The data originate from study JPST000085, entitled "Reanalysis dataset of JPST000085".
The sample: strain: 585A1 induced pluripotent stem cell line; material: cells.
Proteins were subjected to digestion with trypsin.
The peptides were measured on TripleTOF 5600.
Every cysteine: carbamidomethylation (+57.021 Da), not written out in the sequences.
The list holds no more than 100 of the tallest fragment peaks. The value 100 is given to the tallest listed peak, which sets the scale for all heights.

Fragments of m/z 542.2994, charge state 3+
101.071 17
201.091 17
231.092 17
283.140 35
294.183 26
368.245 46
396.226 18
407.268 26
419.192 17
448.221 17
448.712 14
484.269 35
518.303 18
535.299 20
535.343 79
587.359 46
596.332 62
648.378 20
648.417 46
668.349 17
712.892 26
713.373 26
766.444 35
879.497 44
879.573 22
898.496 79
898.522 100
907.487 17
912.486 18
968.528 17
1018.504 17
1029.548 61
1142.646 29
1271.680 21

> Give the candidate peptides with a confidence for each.
VTPGQLMSYIQLFK
Certainty: almost certain, 99%
Could also be: none

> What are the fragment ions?
101.071 [imm Q] | 283.140 [internal-PGQ] | 294.183 [y2] | 396.226 [internal-PGQL] | 407.268 [y3] | 518.303 [y4-NH3] | 596.332 [b6] | 648.417 [y5] | 712.892 [y12++] | 898.496 [y7] | 1029.548 [y8] | 1142.646 [y9]

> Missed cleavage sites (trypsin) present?
No missed sites.

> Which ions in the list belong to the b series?
b6.

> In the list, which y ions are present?
y2, y3, y5, y7, y8, y9 and y12.